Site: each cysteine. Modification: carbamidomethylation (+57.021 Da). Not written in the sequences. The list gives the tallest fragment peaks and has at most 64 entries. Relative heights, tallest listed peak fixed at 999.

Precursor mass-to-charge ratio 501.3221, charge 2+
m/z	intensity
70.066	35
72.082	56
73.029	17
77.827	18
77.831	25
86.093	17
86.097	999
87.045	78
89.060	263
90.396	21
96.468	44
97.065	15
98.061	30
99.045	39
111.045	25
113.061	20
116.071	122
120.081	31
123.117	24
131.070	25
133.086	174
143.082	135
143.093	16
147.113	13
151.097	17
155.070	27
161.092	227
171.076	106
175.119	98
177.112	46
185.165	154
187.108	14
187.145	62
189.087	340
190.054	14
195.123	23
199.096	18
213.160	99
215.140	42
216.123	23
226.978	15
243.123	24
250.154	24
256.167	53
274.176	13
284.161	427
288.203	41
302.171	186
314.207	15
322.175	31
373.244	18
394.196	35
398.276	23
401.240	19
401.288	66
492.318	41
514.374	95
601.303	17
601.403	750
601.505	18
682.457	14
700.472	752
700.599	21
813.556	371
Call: STIVSLLLR
Confidence: 0.80
Runners-up: STLVSLLLR (confidence 0.20)
Leucine and isoleucine cannot be told apart here.
Observed mass: 1000.630 Da
Interpreted peaks under the best match: 72.082 [Imm-V], 86.097 [Imm-L/I], 161.092 [a2], 171.076 [b2-H2O], 175.119 [y1], 185.165 [internal-IV-CO], 187.108 [internal-VS], 187.145 [internal-TI-CO], 189.087 [b2], 213.160 [internal-IV], 215.140 [internal-TI], 274.176 [a3], 284.161 [b3-H2O], 288.203 [y2], 302.171 [b3], 314.207 [internal-TIV], 373.244 [a4], 398.276 [y7-H2O(2+)], 401.240 [b4], 401.288 [y3], 492.318 [precursor-H2O(2+)], 514.374 [y4], 601.403 [y5], 682.457 [y6-H2O], 700.472 [y6], 813.556 [y7]

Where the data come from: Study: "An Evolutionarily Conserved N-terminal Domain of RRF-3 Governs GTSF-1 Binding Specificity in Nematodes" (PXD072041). Organisms in this study: Caenorhabditis briggsae and Pristionchus pacificus. The study tests whether the nematode GTSF-1 binds the RNA-dependent RNA polymerase RRF-3, rather than PIWI, across nematode species, and maps the binding domain. Immunoprecipitation with mass spectrometry of GTSF-1 from gravid adult lysates of C. briggsae and P. pacificus was compared with rabbit IgG control pull-downs or gtsf-1 deletion animals, with 4 biological replicates. Sample conditions: material: whole animals (gravid adults); genotype: wild type; treatment: IgG control (rabbit IgG); time: adult; extract: immunoprecipitation. Protease for the digest: trypsin. Which instrument and fragmentation? Q Exactive Plus and HCD.